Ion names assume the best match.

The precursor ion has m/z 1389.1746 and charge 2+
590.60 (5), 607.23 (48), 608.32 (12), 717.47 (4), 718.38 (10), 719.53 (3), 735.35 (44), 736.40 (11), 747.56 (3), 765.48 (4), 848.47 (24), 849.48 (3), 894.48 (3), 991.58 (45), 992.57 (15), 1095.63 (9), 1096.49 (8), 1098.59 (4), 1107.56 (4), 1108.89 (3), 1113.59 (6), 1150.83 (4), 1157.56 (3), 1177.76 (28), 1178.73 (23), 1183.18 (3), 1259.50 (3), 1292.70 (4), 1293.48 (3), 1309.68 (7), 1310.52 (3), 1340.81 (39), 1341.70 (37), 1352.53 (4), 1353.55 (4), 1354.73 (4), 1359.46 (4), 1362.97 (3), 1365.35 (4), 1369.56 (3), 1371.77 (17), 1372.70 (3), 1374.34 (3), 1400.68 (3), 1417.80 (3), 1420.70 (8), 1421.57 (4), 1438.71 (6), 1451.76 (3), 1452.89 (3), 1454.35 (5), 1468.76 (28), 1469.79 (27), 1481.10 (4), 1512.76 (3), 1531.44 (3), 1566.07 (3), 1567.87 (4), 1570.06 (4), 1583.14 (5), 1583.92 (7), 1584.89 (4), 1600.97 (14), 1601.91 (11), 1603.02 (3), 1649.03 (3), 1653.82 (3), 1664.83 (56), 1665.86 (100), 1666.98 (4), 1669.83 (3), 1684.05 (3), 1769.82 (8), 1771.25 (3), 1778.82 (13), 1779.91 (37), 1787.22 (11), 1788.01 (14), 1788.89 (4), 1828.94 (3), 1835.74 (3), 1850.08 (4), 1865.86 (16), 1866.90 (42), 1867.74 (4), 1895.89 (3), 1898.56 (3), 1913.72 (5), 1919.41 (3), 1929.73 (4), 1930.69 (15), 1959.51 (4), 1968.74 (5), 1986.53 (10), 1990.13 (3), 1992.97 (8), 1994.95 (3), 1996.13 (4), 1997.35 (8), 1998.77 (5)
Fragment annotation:
607.23: y5
735.35: y6 +Q
848.47: y7 +I
991.58: y8 +E[Methyl]
1177.76: y9 +W
1340.81: y10 +Y
1468.76: y11 +Q
1567.87: y12 +V
1664.83: y13 +P
1778.82: y14 +N
1865.86: y15 +S
765.48: b8
1113.59: b11 +FSN
1309.68: b13 +PV
1600.97: b15 +QY
717.47: y6-18
718.38: y6-17
1451.76: y11-17
1994.95: y16-18
894.48: b9-18
1095.63: b11-18
1292.70: b13-17
1420.70: b14-17
1769.82: b16-17
608.32: y5 isotope
719.53: y6-17 isotope
736.40: y6 isotope
849.48: y7 isotope
992.57: y8 isotope
1178.73: y9 isotope
1310.52: b13 isotope
1341.70: y10 isotope
1421.57: b14-17 isotope
1452.89: y11-17 isotope
1469.79: y11 isotope
1601.91: b15 isotope
Proposed peptide: ASYSGVSLFSNPVQYWE[Methyl]IQPSTFR (0.90)
Calculated monoisotopic mass: 2776.3497 Da | Precursor error: -5.4 ppm | Matched intensity: 56% | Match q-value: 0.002 | Protein's organism: Homo sapiens | Measured neutral mass: 2776.335 Da | Order taken from the database: A1-L8, P20-R24

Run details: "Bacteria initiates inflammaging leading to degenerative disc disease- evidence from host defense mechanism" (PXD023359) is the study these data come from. Sample origin: Homo sapiens. Proteolysis was carried out with trypsin. The mass spectrometer used was LTQ Orbitrap Velos, with CID as the fragmentation method. Fragment tolerance: 0.5 m/z.